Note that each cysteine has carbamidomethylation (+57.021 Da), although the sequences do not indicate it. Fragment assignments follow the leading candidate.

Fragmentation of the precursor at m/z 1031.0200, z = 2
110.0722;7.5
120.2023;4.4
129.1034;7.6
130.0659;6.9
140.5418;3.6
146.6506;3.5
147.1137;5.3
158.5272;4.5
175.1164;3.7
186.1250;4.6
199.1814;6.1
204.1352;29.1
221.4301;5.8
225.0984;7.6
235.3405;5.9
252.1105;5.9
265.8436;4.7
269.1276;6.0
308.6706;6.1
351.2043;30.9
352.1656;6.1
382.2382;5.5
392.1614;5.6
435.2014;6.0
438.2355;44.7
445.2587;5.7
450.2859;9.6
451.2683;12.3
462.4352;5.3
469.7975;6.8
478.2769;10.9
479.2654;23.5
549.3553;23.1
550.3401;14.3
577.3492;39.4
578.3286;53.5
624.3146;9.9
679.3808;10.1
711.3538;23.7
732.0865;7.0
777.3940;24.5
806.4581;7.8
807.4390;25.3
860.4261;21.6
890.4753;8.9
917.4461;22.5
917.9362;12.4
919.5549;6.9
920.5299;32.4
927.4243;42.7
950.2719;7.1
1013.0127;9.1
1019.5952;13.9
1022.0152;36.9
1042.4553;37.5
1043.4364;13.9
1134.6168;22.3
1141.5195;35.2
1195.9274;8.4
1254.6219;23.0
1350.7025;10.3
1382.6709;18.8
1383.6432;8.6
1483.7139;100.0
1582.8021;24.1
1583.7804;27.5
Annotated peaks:
110.0722: immonium H
129.1034: y(1)-H2O
147.1137: y(1)
186.1250: y(2)-H2O
199.1814: a(2)
204.1352: y(2)
351.2043: y(3)
352.1656: int. N(deam)HV
438.2355: y(4)
451.2683: a(4)
479.2654: b(4)
550.3401: a(5)
578.3286: b(5)
624.3146: y(5)
679.3808: b(6)
711.3538: y(6)
807.4390: b(7)
860.4261: y(15)^2
917.9362: y(16)^2
920.5299: b(8)
927.4243: y(8)
1019.5952: b(9)
1022.0152: p-H2O^2
1042.4553: y(9)
1134.6168: b(10)
1141.5195: y(10)
1254.6219: y(11)
1350.7025: b(12)
1382.6709: y(12)
1483.7139: y(13)
1582.8021: y(14)
Top candidate: LLN(deam)HVTQLVDSESWSFGK, 0.99
Formula: C93H141N23O30
Monoisotopic mass: 2060.0215 Da
Precursor mass error: +1.9 ppm
Bond coverage: 15 of 17
Protein: Sister chromatid cohesion protein DCC1 (DSCC1, Q9BVC3)
Position in protein: 206-223
Order not shown by the fragments: S11-E12

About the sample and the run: Sample source (organism): Homo sapiens. Cleavage enzyme: trypsin. Fragmentation was carried out by HCD.